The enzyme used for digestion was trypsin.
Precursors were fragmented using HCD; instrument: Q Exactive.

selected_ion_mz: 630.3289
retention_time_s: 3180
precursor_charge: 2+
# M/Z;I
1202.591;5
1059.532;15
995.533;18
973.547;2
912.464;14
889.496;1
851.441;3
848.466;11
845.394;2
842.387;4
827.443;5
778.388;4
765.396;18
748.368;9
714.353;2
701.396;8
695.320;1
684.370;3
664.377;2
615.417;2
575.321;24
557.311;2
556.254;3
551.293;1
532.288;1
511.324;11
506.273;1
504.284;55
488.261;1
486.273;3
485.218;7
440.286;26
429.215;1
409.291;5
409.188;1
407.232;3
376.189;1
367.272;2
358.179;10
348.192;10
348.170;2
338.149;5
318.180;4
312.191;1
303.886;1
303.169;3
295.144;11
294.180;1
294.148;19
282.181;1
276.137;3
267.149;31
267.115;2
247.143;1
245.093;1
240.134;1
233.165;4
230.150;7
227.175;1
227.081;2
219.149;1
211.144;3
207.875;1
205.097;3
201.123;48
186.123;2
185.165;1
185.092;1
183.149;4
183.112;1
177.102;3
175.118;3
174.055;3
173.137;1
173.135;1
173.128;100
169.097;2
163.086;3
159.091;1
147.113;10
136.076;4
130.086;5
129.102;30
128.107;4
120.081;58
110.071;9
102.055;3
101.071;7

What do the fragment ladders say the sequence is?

Given a precursor m/z of 630.3289 and a charge of 2+, the neutral mass equals 1258.643 Da.

y series, reading in from the C-terminus, initial value water plus a proton (19.018):
y1 147.113: +128.095 = K
y2 294.148: +147.035 = M(+15.99)
y3 407.232: +113.084 = L/I
y4 504.284: +97.052 = P
y5 575.321: +71.037 = A
y6 765.396: +190.075 = W(+3.99)
y7 912.464: +147.068 = F
y8 1059.532: +147.068 = F
Intact peptide (MH+) less the final y ion: 200.12 = possibly L/I + S, or T + V (order not shown)

b series, reading in from the N-terminus, initial value a proton (1.007):
b2 201.123: +200.116 = possibly L/I + S, or T + V (order not shown)
b3 348.192: +147.069 = F

The steps fix [200.116 Da]FFW[Trp->Kynurenin]APLM[Oxidation]K, where a mass stands for residues that they leave open. Any L could be I.

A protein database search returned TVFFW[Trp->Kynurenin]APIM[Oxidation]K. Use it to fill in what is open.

TV accounts for the 200.116 gap (calc. 200.116).
The whole peptide comes to 1258.642 Da, against 1258.643 measured.

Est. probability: 0.90
Assigned peaks:
a2 173.128
immonium F 120.081
y4 504.284
b2 201.123
int(FF-CO) 267.149
y1-H2O 129.102
y4-CH4SO 440.286
y5 575.321
y2 294.148
y6 765.396
y8-CH4SO 995.533
y8 1059.532
y7 912.464
y7-CH4SO 848.466
y5-CH4SO 511.324
int(FF) 295.144
int(PIM[Oxidation]) 358.179
y1 147.113
b3 348.192
y6-NH3 748.368
y6-CH4SO 701.396
int(FFW[Trp->Kynurenin]) 485.218
y2-CH4SO 230.150
y1-NH3 130.086
int(FW[Trp->Kynurenin]) 338.149
int(PI-CO) 183.149
y4-H2O 486.273
y2-H2O 276.137
y3 407.232
int(PI) 211.144
int(FFW[Trp->Kynurenin]A) 556.254
int(AP) 169.097
int(VF-CO) 219.149
int(API) 282.181
int(VF) 247.143
int(FW[Trp->Kynurenin]A) 409.188
b2-H2O 183.112
immonium W 159.091
int(APIM[Oxidation]) 429.215